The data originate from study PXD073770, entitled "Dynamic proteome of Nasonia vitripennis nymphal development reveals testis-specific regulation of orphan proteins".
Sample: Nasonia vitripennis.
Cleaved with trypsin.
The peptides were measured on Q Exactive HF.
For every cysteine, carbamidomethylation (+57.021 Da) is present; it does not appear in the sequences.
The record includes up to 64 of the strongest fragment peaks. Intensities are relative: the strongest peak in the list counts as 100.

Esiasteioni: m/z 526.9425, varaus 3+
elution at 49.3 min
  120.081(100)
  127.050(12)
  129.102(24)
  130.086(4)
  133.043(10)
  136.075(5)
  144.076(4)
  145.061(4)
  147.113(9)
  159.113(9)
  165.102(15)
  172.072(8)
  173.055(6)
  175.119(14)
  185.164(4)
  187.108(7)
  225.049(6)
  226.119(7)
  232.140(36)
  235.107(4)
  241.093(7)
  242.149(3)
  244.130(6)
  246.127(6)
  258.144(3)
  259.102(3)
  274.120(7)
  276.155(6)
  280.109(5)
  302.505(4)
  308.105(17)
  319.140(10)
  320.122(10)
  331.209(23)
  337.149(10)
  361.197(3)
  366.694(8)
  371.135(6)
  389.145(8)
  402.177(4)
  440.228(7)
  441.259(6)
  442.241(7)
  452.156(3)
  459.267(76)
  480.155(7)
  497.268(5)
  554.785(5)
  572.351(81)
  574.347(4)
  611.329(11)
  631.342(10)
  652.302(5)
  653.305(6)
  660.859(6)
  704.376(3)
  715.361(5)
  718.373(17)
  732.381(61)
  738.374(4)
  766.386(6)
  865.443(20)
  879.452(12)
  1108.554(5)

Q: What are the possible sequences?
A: NGSVLDKFSGANIEK
Match confidence: 99%
Close rivals: none in contention

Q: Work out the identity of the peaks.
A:
imm. F 120.081
y1-H2O 129.102
y1-NH3 130.086
a2 144.076
y1 147.113
b2 172.072
internal GSV-H2O 226.119
b3-H2O 241.093
internal GSV 244.130
y2-H2O 258.144
b3 259.102
y2 276.155
y9^2 497.268
y10^2 554.785
y11^2 611.329
y6 631.342
y12^2 660.859
y13^2 704.376
y7 718.373
y8 865.443
y10 1108.554
Probably mixed in: GDFCIQVGR/2 at m/z 526.25, with b2 173.055, y1 175.119, y2 232.140, b3 320.122, y3 331.209, y4 459.267, b4 480.155, y5 572.351, y6 732.381, y7 879.452